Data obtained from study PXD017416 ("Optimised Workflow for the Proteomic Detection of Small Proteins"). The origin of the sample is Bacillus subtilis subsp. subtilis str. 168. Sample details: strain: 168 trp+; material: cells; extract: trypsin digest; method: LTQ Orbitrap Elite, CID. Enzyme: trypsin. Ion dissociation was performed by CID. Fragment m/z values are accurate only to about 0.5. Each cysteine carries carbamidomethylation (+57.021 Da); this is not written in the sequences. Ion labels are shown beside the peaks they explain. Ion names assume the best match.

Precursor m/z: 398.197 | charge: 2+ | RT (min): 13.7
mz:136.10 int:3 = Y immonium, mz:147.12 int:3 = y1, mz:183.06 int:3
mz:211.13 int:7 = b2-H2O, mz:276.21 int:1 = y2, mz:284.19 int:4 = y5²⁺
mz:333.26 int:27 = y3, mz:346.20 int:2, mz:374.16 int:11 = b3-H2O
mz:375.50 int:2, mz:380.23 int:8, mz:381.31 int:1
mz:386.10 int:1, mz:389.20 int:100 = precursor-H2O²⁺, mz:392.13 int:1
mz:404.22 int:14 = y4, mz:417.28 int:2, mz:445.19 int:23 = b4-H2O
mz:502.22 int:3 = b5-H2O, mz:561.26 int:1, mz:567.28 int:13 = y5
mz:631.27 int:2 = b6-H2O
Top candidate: EVYAGEK - firm
Formula: C35H54N8O13; Calculated mass: 794.3810 Da; Matched intensity: 91%; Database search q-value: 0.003; Protein's organism: Bacillus subtilis